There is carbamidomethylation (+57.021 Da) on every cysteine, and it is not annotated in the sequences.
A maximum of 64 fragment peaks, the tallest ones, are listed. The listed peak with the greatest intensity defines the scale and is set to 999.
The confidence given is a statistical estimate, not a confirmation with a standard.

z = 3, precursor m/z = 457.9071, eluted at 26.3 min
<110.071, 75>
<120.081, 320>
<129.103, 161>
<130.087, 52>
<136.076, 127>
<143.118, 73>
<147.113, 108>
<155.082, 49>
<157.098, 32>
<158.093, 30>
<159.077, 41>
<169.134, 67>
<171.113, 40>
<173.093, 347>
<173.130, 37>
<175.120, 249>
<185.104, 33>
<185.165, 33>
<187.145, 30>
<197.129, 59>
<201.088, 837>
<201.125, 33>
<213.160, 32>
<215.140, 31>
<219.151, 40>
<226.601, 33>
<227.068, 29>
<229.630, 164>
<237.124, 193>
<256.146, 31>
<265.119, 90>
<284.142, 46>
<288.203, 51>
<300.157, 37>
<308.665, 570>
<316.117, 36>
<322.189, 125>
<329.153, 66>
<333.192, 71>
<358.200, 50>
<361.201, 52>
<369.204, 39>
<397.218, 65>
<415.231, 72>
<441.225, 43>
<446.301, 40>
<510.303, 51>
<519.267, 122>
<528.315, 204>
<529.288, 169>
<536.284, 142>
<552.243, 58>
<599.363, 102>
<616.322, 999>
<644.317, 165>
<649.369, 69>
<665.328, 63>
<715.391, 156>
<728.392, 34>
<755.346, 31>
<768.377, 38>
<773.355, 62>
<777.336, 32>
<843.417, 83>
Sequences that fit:
* KGGATLAEDAPWR (99%)
PTMs: none | Calculated mass: 1370.6943 Da | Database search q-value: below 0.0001 | Organism: Arabidopsis thaliana | Observed mass: 1370.699 Da | Stretches of unproven order: K1-T5
Peak identities: [(175.12, "y1"), (528.32, "b6"), (529.29, "y4"), (644.32, "y5"), (229.63, "y3++"), (599.36, "b7"), (843.42, "b9"), (415.23, "b5"), (397.22, "b5-H2O"), (773.36, "y6"), (361.20, "y2"), (510.30, "b6-H2O"), (441.23, "y3-NH3"), (316.12, "internal AED"), (728.39, "b8"), (755.35, "y6-H2O"), (256.15, "b6-NH3++"), (158.09, "y1-NH3")]

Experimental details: The sample under study is from Arabidopsis thaliana. Proteins were proteolysed with trypsin. Fragmentation: HCD; instrument: Orbitrap Exploris 240.